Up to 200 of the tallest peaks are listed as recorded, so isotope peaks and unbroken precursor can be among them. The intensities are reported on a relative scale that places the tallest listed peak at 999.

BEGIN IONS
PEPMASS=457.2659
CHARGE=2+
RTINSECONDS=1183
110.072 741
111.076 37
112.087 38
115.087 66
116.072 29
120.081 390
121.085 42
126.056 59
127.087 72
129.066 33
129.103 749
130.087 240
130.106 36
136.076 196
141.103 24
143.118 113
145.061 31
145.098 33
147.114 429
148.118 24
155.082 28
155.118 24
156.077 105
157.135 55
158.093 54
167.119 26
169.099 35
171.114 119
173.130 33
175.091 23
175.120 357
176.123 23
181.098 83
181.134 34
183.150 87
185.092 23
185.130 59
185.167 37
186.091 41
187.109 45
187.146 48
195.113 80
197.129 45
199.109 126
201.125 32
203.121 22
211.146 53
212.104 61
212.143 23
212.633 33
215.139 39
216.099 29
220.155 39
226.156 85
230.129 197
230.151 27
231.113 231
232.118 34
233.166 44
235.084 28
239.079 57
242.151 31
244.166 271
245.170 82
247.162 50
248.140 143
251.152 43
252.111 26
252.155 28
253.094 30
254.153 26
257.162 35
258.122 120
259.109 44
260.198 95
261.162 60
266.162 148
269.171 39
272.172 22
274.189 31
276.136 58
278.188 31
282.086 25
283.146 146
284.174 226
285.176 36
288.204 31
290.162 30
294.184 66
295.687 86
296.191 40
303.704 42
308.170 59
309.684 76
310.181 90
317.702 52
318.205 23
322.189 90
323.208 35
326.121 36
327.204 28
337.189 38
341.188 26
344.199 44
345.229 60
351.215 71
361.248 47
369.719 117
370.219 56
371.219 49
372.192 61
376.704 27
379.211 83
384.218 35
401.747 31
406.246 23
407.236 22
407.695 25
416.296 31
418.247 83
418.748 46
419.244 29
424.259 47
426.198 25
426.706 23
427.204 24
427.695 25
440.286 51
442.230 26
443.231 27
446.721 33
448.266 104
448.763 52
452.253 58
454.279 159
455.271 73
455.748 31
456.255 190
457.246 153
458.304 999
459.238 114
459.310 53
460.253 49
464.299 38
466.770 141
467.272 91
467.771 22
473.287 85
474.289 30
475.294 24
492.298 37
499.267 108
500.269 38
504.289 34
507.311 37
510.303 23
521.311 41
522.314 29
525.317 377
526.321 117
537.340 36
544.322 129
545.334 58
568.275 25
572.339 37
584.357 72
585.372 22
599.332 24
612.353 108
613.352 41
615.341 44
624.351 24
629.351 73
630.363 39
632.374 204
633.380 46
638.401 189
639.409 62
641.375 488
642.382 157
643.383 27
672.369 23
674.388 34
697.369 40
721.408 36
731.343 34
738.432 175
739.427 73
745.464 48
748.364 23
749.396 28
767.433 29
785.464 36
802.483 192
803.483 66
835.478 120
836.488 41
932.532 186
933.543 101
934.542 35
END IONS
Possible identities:
  QFIAGLHK - 99%
Chemical formula: C43H68N12O10
Mass error: -1.0 ppm
Explained intensity: 31%
Backbone bonds with an ion: 6 of 7
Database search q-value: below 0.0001
Residues whose order the peaks leave open: G5-L6
Peak assignments: 110.072 H immonium, 111.076 H immonium 13C, 120.081 F immonium, 121.085 F immonium 13C, 129.103 y1-18, 130.087 y1-17, 130.106 y1-18 13C, 147.114 y1, 148.118 y1 13C, 242.151 internal IAG, 248.140 a2, 258.122 b2-18, 259.109 b2-17, 266.162 y2-18, 276.136 b2, 284.174 y2, 285.176 y2 13C, 372.192 b3-17, 379.211 internal AGLH, 384.218 b7^2, 443.231 b4-17, 448.266 parent-18^2, 448.763 parent-18^2 13C, 454.279 y4, 460.253 b4, 499.267 b5-18, 500.269 b5-18 13C, 525.317 y5, 526.321 y5 13C, 612.353 b6-18, 613.352 b6-18 13C, 630.363 b6, 638.401 y6, 639.409 y6 13C, 785.464 y7

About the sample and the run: For digestion, trypsin was used. Dissociation method: HCD.